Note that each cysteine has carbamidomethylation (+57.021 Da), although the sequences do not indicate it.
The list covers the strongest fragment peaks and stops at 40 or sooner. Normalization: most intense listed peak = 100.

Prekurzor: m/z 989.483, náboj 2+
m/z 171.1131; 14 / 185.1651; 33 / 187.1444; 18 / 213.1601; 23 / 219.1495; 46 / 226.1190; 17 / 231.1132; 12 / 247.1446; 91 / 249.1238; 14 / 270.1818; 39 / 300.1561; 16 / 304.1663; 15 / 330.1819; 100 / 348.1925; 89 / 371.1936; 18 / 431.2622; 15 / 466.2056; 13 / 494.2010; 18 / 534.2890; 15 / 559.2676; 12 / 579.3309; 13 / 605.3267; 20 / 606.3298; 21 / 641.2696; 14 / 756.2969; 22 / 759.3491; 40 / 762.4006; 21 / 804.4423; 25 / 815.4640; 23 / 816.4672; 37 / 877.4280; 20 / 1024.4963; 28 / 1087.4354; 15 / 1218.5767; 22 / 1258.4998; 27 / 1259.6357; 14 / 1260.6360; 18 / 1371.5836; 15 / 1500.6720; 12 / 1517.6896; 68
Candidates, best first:
- VFTIPSN(deam)GHFDTTEGNIK 85%
Elemental formula: C88H132N22O30 | Theoretical neutral mass: 1976.9480 Da | Intensity explained: 56% | Bond coverage: 8 of 17 | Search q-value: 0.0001 | Species: Fusobacterium nucleatum
Assigned peaks: 330.1819 b_3-H2O; 247.1446 b_2; 348.1925 b_3; 1517.6896 y_14; 219.1495 a_2; 759.3491 y_14(2+); 1024.4963 y_9; 1218.5767 y_11; 762.4006 y_7; 877.4280 y_8; 494.2010 internal PSN(deam)GH; 431.2622 y_4; 249.1238 internal FT; 641.2696 internal PSN(deam)GHF; 1500.6720 y_14-NH3; 231.1132 internal FT-H2O

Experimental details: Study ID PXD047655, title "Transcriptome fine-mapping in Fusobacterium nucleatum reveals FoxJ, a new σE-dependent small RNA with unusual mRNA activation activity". This sample is of Fusobacterium nucleatum subsp. nucleatum ATCC 23726 origin. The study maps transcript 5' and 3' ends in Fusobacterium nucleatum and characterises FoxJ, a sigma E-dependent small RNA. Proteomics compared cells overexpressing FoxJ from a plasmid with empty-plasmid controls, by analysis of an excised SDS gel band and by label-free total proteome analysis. Experimental condition: strain: ATCC 23726; material: cells; genome: NZ_CP028109.1. The enzyme used for digestion was trypsin. Run on Orbitrap Fusion, fragmented with HCD.